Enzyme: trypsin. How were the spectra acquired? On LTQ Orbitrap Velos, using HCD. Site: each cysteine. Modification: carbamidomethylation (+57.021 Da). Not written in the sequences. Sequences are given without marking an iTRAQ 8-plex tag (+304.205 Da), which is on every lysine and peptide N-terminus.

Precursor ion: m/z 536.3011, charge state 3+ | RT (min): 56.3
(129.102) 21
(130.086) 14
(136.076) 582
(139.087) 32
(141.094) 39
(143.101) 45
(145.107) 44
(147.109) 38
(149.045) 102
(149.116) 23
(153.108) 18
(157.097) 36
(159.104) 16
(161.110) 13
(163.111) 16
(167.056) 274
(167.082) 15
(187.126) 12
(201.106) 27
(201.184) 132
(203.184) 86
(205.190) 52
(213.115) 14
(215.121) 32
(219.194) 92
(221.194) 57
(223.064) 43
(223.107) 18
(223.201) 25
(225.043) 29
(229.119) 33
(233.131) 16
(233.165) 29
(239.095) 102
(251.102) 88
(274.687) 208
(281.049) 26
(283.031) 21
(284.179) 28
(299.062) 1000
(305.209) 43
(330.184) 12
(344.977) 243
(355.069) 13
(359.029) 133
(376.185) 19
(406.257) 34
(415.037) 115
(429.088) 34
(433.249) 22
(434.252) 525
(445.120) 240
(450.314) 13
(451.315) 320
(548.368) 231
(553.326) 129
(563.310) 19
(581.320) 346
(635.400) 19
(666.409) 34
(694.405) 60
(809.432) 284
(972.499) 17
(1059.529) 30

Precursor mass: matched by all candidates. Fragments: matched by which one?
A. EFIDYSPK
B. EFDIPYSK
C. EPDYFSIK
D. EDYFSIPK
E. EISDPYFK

Answer: A
Matched b and y ions per candidate: 10 for A, 4 for B, 2 for C, 5 for D and 2 for E.

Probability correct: 99%
Annotation: 136.076 = imm Y | 223.107 = int(YS-CO) | 229.119 = int(ID) | 251.102 = int(YS) | 274.687 = y2²⁺ | 305.209 = intact tag | 376.185 = int(FID) | 406.257 = a1 | 434.252 = b1 | 451.315 = y1 | 548.368 = y2 | 553.326 = a2 | 563.310 = b2-H2O | 581.320 = b2 | 635.400 = y3 | 666.409 = a3 | 694.405 = b3 | 809.432 = b4 | 972.499 = b5 | 1059.529 = b6